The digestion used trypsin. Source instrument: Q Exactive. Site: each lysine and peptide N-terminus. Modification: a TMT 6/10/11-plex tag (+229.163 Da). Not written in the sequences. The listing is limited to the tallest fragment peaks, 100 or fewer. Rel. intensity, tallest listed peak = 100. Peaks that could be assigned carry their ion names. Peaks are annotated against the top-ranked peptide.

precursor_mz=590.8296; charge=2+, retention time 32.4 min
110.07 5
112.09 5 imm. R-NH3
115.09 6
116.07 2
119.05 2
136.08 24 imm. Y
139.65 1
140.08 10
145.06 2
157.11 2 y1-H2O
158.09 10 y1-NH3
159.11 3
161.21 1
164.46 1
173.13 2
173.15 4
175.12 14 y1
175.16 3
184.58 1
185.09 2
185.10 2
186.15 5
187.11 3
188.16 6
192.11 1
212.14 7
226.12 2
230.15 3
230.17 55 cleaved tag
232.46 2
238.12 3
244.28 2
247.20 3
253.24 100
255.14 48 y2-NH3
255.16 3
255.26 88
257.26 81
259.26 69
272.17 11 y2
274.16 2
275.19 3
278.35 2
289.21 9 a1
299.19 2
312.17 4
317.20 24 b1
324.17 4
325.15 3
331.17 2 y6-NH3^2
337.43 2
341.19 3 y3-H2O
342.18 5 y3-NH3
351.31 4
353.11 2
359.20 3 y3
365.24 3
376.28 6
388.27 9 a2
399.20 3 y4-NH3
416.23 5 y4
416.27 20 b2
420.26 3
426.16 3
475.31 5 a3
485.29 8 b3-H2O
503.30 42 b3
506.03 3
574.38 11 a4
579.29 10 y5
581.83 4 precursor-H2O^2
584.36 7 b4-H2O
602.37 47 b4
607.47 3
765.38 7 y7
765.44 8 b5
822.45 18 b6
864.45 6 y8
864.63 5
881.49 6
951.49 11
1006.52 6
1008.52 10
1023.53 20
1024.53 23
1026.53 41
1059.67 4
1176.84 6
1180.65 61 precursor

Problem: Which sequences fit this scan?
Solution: SVSVYGSPR (99%)

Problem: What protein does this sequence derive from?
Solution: ATP-dependent (S)-NAD(P)H-hydrate dehydratase (KIW84_014939, A0A9D5H090, Pisum sativum), residues 279 to 287.

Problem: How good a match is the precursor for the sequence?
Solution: Computed m/z 590.8298, giving -0.4 ppm error.

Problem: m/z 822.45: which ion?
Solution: The ion b6 accounts for m/z 822.45: the first 6 residues (SVSVYG), charge 1+.